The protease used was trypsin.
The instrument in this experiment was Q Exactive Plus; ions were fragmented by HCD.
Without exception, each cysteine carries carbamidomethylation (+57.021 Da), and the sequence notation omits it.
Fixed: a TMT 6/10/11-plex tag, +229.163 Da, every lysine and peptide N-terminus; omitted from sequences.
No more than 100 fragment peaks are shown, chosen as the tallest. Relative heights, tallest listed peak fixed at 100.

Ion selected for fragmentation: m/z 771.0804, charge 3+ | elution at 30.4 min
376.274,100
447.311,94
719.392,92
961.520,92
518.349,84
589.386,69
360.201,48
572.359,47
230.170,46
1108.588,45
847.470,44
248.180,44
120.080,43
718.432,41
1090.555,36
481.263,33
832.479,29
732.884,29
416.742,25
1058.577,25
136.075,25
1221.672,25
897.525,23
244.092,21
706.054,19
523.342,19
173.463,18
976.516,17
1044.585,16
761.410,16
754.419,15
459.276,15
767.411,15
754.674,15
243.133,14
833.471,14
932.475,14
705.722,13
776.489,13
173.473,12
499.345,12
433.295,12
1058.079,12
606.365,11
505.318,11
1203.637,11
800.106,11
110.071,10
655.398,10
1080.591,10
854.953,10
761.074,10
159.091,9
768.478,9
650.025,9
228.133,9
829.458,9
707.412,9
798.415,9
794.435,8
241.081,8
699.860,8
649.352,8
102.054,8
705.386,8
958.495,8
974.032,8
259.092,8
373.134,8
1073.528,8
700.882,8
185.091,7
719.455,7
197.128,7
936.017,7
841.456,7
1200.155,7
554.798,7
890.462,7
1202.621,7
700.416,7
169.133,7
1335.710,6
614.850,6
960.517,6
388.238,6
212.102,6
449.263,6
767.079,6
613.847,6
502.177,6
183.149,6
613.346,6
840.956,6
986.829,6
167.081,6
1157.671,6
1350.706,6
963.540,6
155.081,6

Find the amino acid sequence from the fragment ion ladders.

Neutral precursor mass: 2310.219 Da, from m/z 771.0804 at charge 3+.

The y ions, taken from the C-terminus, build up from water plus a proton (19.018):
y1 376.274: +357.256 = K(+229.16)
y2 447.311: +71.037 = A
y3 518.349: +71.038 = A
y4 589.386: +71.037 = A
y5 718.432: +129.046 = E
y6 847.470: +129.038 = E
y7 976.516: +129.046 = E
y8 1090.555: +114.039 = N
y9 1203.637: +113.082 = L/I
y10 1350.706: +147.069 = F
Last y ion to whole peptide (MH+): 960.52 = a stretch that the mass alone does not identify

We read the b series from the N-terminus, starting from a proton (1.007):
b2 388.238: +387.231 = a gap (could be A + S, or G + T, after taking off the terminal +229.16, in either order)
b3 459.276: +71.038 = A
b4 572.359: +113.083 = L/I
b5 719.392: +147.033 = M(+15.99)
b6 832.479: +113.087 = L/I
b7 961.520: +129.041 = E
b8 1108.588: +147.068 = F
b9 1221.672: +113.084 = L/I
b10 1335.710: +114.038 = N

That gives (387.231 Da)ALM[Oxidation]LEFLNEEEAAAK; these steps do not settle the rest. Any L could be I.

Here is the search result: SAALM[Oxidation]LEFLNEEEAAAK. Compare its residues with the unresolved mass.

The gap of 387.231 is [TMT6plex]-SA, calculated 387.232.
Its calculated mass is 2310.218 Da, and the precursor gives 2310.219.

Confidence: 0.99
Peaks accounted for:
immonium E 102.054
immonium F 120.080
internal LN 228.133
tag ion 230.170
internal EE-H2O 241.081
internal LE 243.133
internal NE 244.092
internal EE 259.092
internal NEE 373.134
y1+ 376.274
b2+ 388.238
y2+ 447.311
b3+ 459.276
internal NEEE 502.177
y3+ 518.349
b4+ 572.359
y4+ 589.386
b5-CH4SO+ 655.398
y5-H2O+ 700.416
y5+ 718.432
b5+ 719.392
b6-CH4SO+ 768.478
y6-H2O+ 829.458
b6+ 832.479
y6+ 847.470
b7-CH4SO+ 897.525
y7-H2O+ 958.495
b7+ 961.520
y7+ 976.516
b8-CH4SO+ 1044.585
y8-NH3+ 1073.528
a8+ 1080.591
y8+ 1090.555
b8+ 1108.588
b9-CH4SO+ 1157.671
y9+ 1203.637
b9+ 1221.672
b10+ 1335.710
y10+ 1350.706